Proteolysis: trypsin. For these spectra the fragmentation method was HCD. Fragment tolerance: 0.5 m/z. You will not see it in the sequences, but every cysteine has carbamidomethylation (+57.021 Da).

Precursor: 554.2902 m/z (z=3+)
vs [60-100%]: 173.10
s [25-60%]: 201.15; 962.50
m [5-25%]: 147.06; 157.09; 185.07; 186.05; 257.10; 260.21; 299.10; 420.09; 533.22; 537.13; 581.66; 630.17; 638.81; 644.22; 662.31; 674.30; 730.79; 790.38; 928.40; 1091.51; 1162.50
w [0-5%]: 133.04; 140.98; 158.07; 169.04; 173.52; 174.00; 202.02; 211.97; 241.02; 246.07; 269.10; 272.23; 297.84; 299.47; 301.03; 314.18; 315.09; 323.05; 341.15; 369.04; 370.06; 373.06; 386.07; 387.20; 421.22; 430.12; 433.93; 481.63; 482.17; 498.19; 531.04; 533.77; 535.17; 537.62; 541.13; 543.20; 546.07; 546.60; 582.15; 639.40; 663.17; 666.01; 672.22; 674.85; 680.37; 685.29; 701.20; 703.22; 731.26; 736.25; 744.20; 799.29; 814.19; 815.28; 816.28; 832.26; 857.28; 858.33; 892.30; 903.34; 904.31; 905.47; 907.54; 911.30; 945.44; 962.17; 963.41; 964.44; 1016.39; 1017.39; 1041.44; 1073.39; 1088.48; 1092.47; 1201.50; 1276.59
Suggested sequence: SLLANAEGDKEICIK
Probability: 99%
Chemical formula: C70H121N19O25S | Calculated monoisotopic mass: 1659.8502 Da | Explained intensity: 58% | Backbone bonds with an ion: 13 of 14 | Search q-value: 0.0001 | Stretches of unproven order: S1-L2
Ion assignments: y(1) at 147.06, a(2) at 173.10, b(2) at 201.15, y(2) at 260.21, b(3) at 314.18, b(7)-H2O²⁺ at 341.15, y(3) at 420.09, y(3) isotope at 421.22, y(4) at 533.22, y(10)²⁺ at 581.66, y(11)²⁺ at 638.81, y(5) at 662.31, y(5) isotope at 663.17, y(12)²⁺ at 674.30, y(13)²⁺ at 730.79, y(6) at 790.38, y(7) at 905.47, y(8) at 962.50, y(8) isotope at 963.41, y(9) at 1091.51, y(9) isotope at 1092.47, y(10) at 1162.50, y(11) at 1276.59